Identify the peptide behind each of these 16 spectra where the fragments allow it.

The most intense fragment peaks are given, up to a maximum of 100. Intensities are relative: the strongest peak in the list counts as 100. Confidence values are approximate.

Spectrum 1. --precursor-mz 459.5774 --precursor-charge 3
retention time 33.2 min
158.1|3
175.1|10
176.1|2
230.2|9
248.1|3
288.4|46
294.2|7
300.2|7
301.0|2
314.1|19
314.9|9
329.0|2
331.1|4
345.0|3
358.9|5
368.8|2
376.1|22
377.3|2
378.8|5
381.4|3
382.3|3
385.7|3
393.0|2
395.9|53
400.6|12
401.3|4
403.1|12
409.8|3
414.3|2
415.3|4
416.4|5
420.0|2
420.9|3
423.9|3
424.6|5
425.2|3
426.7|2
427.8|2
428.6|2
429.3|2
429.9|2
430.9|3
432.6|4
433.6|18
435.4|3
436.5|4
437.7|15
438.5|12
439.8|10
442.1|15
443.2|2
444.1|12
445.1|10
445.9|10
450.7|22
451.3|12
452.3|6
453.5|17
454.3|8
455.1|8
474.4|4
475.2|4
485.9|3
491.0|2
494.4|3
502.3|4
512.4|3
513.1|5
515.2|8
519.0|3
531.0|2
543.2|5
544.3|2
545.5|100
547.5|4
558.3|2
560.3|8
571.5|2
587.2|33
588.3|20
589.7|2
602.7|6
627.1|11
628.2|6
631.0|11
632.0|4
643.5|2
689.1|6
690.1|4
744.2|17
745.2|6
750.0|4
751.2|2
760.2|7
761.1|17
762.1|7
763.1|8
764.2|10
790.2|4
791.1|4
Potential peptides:
1) [TMT6plex]-YPHYPSDLR (90%)
Elemental formula: C61[13C]4H94N15[15N]O17
Mass error: +1.2 ppm
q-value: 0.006
Measured neutral mass: 1375.710 Da
Fragment assignments: 175.1 y1; 288.4 y2; 314.1 b3²⁺; 376.1 y6²⁺; 395.9 b4²⁺; 403.1 y3; 444.1 y7²⁺ or b5²⁺; 453.5 parent-H2O³⁺; 545.5 b7²⁺; 587.2 y5; 627.1 b3; 790.2 b4

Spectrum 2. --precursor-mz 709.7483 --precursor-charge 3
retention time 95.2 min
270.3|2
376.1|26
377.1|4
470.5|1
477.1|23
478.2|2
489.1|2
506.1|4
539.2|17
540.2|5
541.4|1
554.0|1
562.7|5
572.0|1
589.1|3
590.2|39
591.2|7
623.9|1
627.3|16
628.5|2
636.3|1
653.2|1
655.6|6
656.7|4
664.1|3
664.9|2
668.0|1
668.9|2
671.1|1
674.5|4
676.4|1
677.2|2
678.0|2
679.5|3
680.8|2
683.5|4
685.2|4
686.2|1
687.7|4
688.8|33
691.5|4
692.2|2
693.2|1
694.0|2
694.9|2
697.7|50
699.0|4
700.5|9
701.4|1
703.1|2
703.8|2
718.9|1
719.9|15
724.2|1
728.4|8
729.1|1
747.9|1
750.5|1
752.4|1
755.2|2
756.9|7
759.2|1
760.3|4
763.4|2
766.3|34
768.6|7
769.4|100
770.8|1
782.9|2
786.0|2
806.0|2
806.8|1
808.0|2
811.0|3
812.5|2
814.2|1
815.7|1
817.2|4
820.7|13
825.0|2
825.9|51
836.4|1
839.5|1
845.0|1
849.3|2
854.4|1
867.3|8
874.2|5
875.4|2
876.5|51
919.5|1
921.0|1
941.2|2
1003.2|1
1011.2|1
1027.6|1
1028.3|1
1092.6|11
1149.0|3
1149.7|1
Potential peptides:
1) [TMT6plex]-HNQAFLALEGQVITK[TMT6plex] (99%)
Elemental formula: C91[13C]8H161N23[15N]2O26
Mass error: -1.1 ppm
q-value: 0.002
Measured neutral mass: 2126.223 Da
Fragment assignments: 376.1 y1; 377.1 y1 13C; 477.1 y2; 478.2 y2 13C; 506.1 b7²⁺; 562.7 b8²⁺; 590.2 y3; 627.3 b9²⁺; 655.6 b10²⁺; 719.9 b11²⁺; 769.4 b12²⁺; 825.9 b13²⁺; 874.2 y6; 875.4 y6 13C; 876.5 b14²⁺

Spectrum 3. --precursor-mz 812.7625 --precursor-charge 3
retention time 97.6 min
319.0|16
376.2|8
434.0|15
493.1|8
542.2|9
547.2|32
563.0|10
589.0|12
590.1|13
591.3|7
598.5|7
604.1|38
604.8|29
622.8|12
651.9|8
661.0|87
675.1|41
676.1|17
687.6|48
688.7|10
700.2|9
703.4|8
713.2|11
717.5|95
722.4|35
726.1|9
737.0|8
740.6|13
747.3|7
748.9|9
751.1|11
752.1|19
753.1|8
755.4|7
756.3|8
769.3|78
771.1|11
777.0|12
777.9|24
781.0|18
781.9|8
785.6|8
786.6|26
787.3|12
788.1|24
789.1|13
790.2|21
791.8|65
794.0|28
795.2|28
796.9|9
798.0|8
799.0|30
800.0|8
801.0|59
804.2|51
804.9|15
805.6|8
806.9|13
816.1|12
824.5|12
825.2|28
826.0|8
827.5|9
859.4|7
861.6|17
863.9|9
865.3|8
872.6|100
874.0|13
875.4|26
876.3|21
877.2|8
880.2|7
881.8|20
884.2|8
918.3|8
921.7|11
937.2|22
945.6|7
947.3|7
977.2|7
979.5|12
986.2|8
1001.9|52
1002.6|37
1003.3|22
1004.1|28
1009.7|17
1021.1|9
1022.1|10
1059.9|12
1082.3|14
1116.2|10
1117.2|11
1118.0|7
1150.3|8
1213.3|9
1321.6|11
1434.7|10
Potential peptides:
1) [TMT6plex]-VYWADTGQGLIQSIQLDGSR (90%)
Elemental formula: C105[13C]4H171N28[15N]O34
Mass error: +0.4 ppm
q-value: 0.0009
Measured neutral mass: 2435.266 Da
Fragment assignments: 319.0 y3; 434.0 y4; 547.2 y5; 651.9 b10-H2O²⁺; 661.0 b10²⁺; 675.1 y6; 676.1 y6 13C; 717.5 b11²⁺; 788.1 y7; 789.1 y7 13C; 806.9 parent-H2O³⁺; 872.6 b14-H2O²⁺; 875.4 y8; 880.2 y17²⁺; 945.6 b15²⁺; 947.3 b6-H2O; 986.2 y9-NH3; 1001.9 b16²⁺; 1003.3 y9; 1150.3 b8

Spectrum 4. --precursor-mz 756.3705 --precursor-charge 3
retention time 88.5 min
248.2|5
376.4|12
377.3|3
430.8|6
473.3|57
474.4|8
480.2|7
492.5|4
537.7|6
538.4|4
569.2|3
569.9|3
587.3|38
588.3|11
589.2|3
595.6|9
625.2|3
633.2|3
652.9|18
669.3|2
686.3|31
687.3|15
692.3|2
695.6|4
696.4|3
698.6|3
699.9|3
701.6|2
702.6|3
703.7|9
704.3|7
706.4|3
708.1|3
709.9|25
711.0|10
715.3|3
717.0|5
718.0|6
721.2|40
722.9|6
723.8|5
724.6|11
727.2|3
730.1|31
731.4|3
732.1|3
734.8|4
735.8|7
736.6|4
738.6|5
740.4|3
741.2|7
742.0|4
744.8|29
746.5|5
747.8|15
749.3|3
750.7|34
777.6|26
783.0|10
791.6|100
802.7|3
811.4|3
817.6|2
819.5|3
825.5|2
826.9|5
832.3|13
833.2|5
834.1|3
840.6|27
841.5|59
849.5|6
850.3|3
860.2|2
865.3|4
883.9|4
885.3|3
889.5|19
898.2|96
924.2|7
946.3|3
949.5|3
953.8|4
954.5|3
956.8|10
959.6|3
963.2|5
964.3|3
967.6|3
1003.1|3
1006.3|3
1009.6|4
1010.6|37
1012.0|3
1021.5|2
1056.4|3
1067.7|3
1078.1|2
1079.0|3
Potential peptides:
1) [TMT6plex]-WFC[Carbamidomethyl]HVDDDNYVNPK[TMT6plex] (99%)
Elemental formula: C97[13C]8H149N23[15N]2O29S
Mass error: +0.6 ppm
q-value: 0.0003
Measured neutral mass: 2266.090 Da
Fragment assignments: 376.4 y1; 377.3 y1 13C; 473.3 y2; 474.4 y2 13C; 587.3 y3; 588.3 y3 13C; 595.6 b7²⁺; 652.9 b8²⁺; 686.3 y4; 687.3 y4 13C; 709.9 b9²⁺; 750.7 parent-H2O³⁺; 791.6 b10²⁺; 840.6 b11²⁺; 849.5 y5; 850.3 y5 13C; 898.2 b12²⁺; 959.6 b5

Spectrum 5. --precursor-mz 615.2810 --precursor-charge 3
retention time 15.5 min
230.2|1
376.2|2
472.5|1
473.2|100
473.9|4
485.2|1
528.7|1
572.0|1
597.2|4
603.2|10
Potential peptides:
1) [TMT6plex]-APPSSGSSSSSSSC[Carbamidomethyl]SSR (60%)
Measured neutral mass: 1842.821 Da
Fragment assignments: 473.2 y9²⁺

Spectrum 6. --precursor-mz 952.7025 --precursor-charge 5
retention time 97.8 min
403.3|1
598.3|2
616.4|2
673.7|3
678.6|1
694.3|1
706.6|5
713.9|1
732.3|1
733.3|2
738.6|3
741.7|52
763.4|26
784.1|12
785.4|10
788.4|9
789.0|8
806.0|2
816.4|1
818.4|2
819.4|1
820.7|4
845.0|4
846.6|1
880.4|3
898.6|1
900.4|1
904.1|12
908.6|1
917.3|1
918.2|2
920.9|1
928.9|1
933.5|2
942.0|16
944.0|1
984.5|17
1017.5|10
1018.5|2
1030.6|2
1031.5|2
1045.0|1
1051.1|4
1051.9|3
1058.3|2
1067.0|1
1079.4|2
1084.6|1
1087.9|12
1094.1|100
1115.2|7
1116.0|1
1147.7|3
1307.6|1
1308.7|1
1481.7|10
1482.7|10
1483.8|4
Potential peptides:
1) [TMT6plex]-DTELGEK[TMT6plex]PLPADASEQGRPSTAIQVTQPPASVLEQEQVER (90%)
Elemental formula: C198[13C]8H338N54[15N]2O72
Mass error: +0.9 ppm
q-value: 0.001
Measured neutral mass: 4758.476 Da
Fragment assignments: 741.7 y13²⁺; 788.4 y6; 880.4 b21³⁺; 904.1 b22³⁺; 942.0 b14²⁺; 984.5 b24³⁺; 1017.5 b25³⁺; 1087.9 b27-H2O³⁺ or b27-NH3³⁺; 1094.1 b27³⁺; 1481.7 y13

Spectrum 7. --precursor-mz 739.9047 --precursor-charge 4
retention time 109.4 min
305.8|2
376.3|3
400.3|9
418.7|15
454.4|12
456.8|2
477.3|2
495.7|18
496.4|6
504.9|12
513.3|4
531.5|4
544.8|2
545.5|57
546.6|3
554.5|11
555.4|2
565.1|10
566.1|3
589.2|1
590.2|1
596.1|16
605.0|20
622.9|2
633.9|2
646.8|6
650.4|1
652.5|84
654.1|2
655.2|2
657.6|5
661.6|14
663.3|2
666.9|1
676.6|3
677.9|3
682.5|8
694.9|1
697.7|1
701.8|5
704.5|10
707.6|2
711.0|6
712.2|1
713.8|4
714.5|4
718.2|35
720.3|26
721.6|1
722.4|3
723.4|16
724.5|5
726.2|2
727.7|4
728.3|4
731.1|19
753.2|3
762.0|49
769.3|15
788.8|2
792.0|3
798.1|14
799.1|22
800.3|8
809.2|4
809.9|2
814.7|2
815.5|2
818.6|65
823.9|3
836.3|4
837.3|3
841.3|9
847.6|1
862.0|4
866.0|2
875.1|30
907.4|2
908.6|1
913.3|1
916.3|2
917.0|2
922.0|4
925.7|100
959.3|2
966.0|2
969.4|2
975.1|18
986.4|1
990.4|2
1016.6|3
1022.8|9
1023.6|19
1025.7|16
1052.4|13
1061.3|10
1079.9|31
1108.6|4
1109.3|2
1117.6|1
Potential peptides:
1) [TMT6plex]-LVAPLLATVTILDDDHAGIFSFQDR (99%)
Elemental formula: C132[13C]4H215N32[15N]O40
Mass error: -0.4 ppm
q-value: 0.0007
Measured neutral mass: 2955.590 Da
Fragment assignments: 400.3 y6²⁺ or y3-H2O; 454.4 b7²⁺; 504.9 b8²⁺; 513.3 b3; 554.5 b9²⁺; 565.1 y4; 566.1 y4 13C; 605.0 b10²⁺; 652.5 y5; 661.6 b11²⁺; 704.5 y12²⁺; 718.2 b12²⁺; 723.4 b5; 724.5 b5 13C; 762.0 y13²⁺; 818.6 y14²⁺; 875.1 y15²⁺; 925.7 y16²⁺; 975.1 y17²⁺; 1023.6 y9-NH3 or b18²⁺; 1025.7 y18²⁺; 1061.3 y19²⁺; 1079.9 b19²⁺

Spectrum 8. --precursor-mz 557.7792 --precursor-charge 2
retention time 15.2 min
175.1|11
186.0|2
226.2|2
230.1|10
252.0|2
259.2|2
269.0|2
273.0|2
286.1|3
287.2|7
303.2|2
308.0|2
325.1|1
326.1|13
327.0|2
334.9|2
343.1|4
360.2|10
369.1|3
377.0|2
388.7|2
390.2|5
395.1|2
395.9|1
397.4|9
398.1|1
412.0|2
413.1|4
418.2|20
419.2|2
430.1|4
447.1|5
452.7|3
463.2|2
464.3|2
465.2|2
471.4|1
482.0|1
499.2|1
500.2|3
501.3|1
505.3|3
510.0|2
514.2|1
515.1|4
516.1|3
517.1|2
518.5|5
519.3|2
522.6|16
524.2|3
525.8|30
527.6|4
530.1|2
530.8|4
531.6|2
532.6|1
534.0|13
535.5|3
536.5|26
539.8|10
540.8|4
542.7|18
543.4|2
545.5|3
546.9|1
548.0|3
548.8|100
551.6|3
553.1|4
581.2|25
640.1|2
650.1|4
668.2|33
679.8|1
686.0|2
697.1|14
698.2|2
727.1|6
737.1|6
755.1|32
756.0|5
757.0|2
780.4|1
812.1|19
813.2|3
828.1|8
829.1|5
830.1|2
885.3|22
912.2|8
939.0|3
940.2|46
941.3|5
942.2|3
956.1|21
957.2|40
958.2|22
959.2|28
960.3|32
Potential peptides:
1) [TMT6plex]-GMYSSGQR (99%)
Elemental formula: C43[13C]4H76N13[15N]O15S
Mass error: -0.1 ppm
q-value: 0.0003
Measured neutral mass: 1113.544 Da
Fragment assignments: 175.1 y1; 287.2 b1; 343.1 y3-NH3; 360.2 y3; 390.2 a2; 418.2 b2; 419.2 b2 13C; 430.1 y4-NH3; 447.1 y4; 534.0 y5; 548.8 parent-H2O²⁺; 553.1 a3; 581.2 b3; 668.2 b4; 697.1 y6; 698.2 y6 13C; 755.1 b5; 756.0 b5 13C; 812.1 b6; 813.2 b6 13C; 828.1 y7; 829.1 y7 13C; 940.2 b7; 941.3 b7 13C

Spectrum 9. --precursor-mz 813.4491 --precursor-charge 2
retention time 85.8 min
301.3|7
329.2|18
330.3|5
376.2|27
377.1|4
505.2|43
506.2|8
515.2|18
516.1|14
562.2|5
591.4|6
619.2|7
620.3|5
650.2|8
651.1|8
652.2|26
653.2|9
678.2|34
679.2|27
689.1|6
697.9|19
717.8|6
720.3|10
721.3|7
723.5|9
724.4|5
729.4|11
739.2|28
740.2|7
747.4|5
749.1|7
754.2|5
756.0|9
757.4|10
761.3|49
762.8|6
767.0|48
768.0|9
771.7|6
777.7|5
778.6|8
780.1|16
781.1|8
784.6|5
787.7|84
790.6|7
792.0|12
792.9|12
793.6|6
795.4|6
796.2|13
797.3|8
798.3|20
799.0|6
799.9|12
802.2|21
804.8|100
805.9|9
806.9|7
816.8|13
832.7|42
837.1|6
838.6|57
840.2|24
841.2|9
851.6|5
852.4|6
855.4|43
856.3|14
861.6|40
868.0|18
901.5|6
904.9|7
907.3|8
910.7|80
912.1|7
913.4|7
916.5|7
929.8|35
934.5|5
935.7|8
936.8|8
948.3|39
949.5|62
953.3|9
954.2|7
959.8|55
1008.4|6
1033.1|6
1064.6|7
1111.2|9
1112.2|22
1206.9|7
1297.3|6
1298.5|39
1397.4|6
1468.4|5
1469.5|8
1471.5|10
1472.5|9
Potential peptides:
1) [TMT6plex]-VWYPMTGWK[TMT6plex] (90%)
Elemental formula: C74[13C]8H118N14[15N]2O16S
Mass error: -0.3 ppm
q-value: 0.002
Measured neutral mass: 1624.884 Da
Fragment assignments: 329.2 b1; 376.2 y1; 377.1 y1 13C; 515.2 b2; 562.2 y2; 619.2 y3; 650.2 a3; 678.2 b3; 720.3 y4; 747.4 a4; 757.4 b4-H2O; 804.8 parent-H2O²⁺; 948.3 y6; 1064.6 b7; 1111.2 y7

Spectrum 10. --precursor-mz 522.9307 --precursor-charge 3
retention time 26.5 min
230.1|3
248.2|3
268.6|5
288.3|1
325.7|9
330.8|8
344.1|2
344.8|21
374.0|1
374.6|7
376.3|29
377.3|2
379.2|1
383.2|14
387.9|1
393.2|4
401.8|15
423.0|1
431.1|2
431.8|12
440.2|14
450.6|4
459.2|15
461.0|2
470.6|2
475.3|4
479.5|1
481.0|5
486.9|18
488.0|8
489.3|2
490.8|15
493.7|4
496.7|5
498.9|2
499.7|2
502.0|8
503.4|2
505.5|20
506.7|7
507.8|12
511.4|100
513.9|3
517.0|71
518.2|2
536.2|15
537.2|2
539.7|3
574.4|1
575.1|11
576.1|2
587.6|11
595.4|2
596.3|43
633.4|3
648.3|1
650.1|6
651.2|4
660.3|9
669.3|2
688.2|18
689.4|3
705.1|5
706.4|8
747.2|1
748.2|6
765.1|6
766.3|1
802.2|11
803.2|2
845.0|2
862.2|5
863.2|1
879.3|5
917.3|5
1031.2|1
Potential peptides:
1) [TMT6plex]-AC[Carbamidomethyl]NLNDNC[Carbamidomethyl]K[TMT6plex] (99%)
Elemental formula: C57[13C]8H109N17[15N]2O21S2
Mass error: +0.4 ppm
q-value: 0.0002
Measured neutral mass: 1565.770 Da
Fragment assignments: 268.6 y2²⁺; 325.7 y3²⁺; 344.8 b4²⁺; 376.3 y1; 377.3 y1 13C; 383.2 y4²⁺; 401.8 b5²⁺; 440.2 y5²⁺; 459.2 b6²⁺; 496.7 y6²⁺; 517.0 parent-H2O³⁺; 536.2 y2; 537.2 y2 13C; 575.1 b3; 576.1 b3 13C; 587.6 b8-H2O²⁺ or b8-NH3²⁺; 596.3 b8²⁺; 650.1 y3; 688.2 b4; 748.2 y4-NH3; 765.1 y4; 766.3 y4 13C; 802.2 b5; 803.2 b5 13C; 879.3 y5; 917.3 b6

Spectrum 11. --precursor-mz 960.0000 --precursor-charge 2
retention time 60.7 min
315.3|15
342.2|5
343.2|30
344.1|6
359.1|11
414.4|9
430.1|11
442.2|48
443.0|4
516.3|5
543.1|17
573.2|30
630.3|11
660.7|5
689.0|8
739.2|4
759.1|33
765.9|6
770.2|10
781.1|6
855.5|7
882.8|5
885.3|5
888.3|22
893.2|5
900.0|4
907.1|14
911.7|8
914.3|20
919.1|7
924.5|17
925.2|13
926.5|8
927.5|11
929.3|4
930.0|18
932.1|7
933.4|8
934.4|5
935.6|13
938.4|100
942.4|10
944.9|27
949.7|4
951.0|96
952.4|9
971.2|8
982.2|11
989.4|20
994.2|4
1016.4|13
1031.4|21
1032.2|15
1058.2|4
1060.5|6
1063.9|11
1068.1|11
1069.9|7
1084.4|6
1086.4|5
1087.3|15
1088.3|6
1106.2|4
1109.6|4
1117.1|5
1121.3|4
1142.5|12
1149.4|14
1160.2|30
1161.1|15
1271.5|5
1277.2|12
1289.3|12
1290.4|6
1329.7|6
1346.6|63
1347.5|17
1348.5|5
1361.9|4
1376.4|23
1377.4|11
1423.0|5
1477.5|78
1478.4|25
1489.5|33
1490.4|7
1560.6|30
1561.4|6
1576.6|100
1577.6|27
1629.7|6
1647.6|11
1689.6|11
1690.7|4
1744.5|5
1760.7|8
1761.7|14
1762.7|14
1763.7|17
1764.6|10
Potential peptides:
1) [TMT6plex]-IVMGEETC[Carbamidomethyl]QVIASPR (99%)
Elemental formula: C78[13C]4H140N21[15N]O26S2
Mass error: -0.0 ppm
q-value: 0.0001
Measured neutral mass: 1917.985 Da
Fragment assignments: 359.1 y3; 430.1 y4; 442.2 b2; 443.0 b2 13C; 516.3 y9²⁺; 543.1 y5; 573.2 b3; 630.3 b4; 739.2 y13²⁺; 759.1 b5; 770.2 y7; 888.3 b6; 951.0 parent-H2O²⁺; 989.4 b7; 1031.4 y9; 1121.3 a8; 1142.5 y10-H2O; 1149.4 b8; 1271.5 y11-H2O; 1289.3 y11; 1290.4 y11 13C; 1346.6 y12; 1347.5 y12 13C; 1376.4 b10; 1377.4 b10 13C; 1477.5 y13; 1478.4 y13 13C; 1489.5 b11; 1490.4 b11 13C; 1560.6 b12; 1561.4 b12 13C; 1576.6 y14; 1577.6 y14 13C; 1629.7 b13-H2O; 1647.6 b13

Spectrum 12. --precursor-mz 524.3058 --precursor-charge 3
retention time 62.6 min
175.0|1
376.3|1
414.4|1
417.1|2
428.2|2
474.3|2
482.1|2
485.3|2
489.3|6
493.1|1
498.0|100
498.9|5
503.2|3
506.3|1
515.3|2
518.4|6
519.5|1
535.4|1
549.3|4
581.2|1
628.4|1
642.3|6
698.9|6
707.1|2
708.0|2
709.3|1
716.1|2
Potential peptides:
1) [TMT6plex]-RLVQENQWLR (99%)
Elemental formula: C67[13C]4H116N21[15N]O18
Mass error: +0.8 ppm
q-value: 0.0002
Measured neutral mass: 1569.896 Da
Fragment assignments: 428.2 b5²⁺; 482.1 b2-NH3; 518.4 parent-H2O³⁺; 549.3 b7²⁺; 642.3 b8²⁺; 698.9 b9²⁺

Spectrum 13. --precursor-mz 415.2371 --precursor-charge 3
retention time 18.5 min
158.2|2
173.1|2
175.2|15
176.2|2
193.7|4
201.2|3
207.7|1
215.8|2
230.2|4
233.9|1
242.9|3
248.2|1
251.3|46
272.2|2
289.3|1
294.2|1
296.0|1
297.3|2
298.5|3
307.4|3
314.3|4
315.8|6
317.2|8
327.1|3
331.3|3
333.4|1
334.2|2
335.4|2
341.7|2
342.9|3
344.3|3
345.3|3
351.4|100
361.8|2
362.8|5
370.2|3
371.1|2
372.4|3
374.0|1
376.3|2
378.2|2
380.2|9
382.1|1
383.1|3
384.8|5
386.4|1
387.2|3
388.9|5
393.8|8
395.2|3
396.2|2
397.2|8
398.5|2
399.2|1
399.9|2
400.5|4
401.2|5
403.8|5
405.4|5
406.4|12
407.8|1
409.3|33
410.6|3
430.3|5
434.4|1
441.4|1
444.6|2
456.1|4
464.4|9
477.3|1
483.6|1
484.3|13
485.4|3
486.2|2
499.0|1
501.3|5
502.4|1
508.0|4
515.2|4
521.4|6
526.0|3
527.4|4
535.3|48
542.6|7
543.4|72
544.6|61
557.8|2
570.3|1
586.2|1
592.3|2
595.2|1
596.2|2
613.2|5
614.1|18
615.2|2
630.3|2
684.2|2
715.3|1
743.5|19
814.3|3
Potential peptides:
1) [TMT6plex]-SPEAEAVRR (99%)
Elemental formula: C49[13C]4H91N16[15N]O17
Mass error: +0.9 ppm
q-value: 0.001
Measured neutral mass: 1242.689 Da
Fragment assignments: 175.2 y1; 251.3 y4²⁺; 315.8 y5²⁺; 317.2 b1; 331.3 y2; 351.4 y6²⁺; 409.3 parent-H2O³⁺; 430.3 y3; 464.4 y8²⁺; 484.3 y4-NH3; 485.4 y4-NH3 13C; 501.3 y4; 502.4 y4 13C; 535.3 b8²⁺; 543.4 b3; 614.1 b4; 615.2 b4 13C; 743.5 b5; 814.3 b6

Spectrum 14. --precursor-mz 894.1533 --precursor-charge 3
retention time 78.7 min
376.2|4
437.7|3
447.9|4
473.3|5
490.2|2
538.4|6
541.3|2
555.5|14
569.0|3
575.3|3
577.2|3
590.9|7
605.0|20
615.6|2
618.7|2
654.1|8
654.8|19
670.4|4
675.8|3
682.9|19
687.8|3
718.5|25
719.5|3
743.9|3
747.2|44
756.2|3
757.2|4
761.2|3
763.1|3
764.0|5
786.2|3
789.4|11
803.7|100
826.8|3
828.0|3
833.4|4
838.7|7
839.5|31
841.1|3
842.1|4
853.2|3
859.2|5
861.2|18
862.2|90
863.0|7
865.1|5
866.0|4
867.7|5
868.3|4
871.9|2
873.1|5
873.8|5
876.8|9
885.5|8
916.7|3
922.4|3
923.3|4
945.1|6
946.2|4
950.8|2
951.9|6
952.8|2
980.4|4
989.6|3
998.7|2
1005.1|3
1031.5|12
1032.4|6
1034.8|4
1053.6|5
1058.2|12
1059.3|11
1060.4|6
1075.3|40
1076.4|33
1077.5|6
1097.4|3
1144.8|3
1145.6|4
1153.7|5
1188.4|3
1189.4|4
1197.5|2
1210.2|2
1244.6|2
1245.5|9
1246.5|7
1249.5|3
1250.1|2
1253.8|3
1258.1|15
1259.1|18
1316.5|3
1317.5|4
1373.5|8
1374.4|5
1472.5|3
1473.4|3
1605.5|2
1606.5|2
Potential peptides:
1) [TMT6plex]-EGPMIHSGAVVGAGLPQFQSISLR (99%)
Elemental formula: C116[13C]4H195N32[15N]O34S
Mass error: +0.4 ppm
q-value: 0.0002
Measured neutral mass: 2679.438 Da
Fragment assignments: 555.5 b9²⁺; 605.0 b10²⁺; 654.8 b11²⁺; 682.9 b12²⁺; 718.5 b13²⁺; 747.2 b14²⁺; 757.2 b5; 786.2 y15²⁺; 803.7 b15²⁺; 1058.2 y9-NH3; 1075.3 y9; 1076.4 y9 13C; 1188.4 y10; 1245.5 y11; 1246.5 y11 13C; 1316.5 y12; 1373.5 y13; 1374.4 y13 13C; 1472.5 y14; 1605.5 b15; 1606.5 b15 13C

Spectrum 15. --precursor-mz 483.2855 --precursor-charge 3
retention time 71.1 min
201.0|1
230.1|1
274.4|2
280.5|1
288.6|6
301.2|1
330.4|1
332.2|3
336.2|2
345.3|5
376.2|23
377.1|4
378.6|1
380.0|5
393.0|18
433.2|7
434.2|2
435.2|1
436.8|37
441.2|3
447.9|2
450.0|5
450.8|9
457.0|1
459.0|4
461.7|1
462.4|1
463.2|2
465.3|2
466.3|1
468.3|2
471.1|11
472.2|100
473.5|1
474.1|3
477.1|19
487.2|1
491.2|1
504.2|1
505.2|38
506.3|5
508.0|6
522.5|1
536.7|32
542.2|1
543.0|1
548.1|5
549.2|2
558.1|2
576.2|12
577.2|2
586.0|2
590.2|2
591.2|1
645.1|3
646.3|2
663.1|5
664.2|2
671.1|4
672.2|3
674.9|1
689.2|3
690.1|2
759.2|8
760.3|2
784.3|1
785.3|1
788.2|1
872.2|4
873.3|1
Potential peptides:
1) [TMT6plex]-HAHLPSAEK[TMT6plex] (90%)
Elemental formula: C59[13C]8H108N16[15N]2O17
Mass error: -0.2 ppm
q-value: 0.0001
Measured neutral mass: 1446.835 Da
Fragment assignments: 332.2 y4²⁺; 376.2 y1; 377.1 y1 13C; 393.0 b5²⁺; 436.8 b6²⁺; 472.2 b7²⁺; 477.1 parent-H2O³⁺; 505.2 y2; 506.3 y2 13C; 536.7 b8²⁺; 576.2 y3; 577.2 y3 13C; 872.2 b6

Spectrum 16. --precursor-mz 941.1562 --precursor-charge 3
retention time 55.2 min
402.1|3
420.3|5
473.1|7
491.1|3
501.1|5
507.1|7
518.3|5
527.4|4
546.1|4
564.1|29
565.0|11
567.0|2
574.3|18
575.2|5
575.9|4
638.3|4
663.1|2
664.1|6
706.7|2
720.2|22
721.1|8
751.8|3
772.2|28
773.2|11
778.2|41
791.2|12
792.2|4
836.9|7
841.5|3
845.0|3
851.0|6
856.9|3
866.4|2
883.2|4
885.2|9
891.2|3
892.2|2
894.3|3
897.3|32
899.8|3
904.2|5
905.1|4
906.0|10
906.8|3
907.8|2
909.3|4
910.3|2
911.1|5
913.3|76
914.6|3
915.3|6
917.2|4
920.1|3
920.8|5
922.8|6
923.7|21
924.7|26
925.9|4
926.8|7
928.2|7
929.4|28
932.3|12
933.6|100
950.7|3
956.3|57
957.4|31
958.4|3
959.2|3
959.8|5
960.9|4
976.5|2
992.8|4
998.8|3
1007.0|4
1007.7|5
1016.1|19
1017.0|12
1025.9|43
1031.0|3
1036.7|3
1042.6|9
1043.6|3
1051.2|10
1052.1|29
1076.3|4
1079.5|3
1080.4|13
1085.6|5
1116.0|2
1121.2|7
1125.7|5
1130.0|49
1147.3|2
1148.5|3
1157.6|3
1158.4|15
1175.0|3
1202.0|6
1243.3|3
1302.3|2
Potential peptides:
1) [TMT6plex]-TAATPTPSPPPPGTTQDALAGVGSTGSR (99%)
Elemental formula: C117[13C]4H198N33[15N]O43
Mass error: +0.4 ppm
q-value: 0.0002
Measured neutral mass: 2820.447 Da
Fragment assignments: 473.1 b3; 507.1 y5; 564.1 y6; 565.0 y6 13C; 574.3 b4; 575.2 b4 13C; 720.2 y8; 721.1 y8 13C; 772.2 b6; 773.2 b6 13C; 791.2 y9; 792.2 y9 13C; 885.2 y19²⁺; 904.2 y10; 905.1 y10 13C; 923.7 b17²⁺; 933.6 y20²⁺; 956.3 b8; 957.4 b8 13C; 1016.1 b19²⁺; 1025.9 y22²⁺; 1042.6 b20-H2O²⁺; 1080.4 b21²⁺; 1130.0 b22²⁺; 1158.4 b23²⁺

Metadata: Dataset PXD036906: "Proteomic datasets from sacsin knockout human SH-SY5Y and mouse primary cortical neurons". Sample: Mus musculus. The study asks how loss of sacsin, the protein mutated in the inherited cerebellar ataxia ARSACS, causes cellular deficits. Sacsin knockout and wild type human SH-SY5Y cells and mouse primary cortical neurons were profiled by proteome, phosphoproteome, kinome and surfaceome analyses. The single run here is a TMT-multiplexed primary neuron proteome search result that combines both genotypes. Digestion: trypsin. Fragmentation was carried out by CID. Low-resolution MS/MS; allow 0.5 m/z on fragment masses.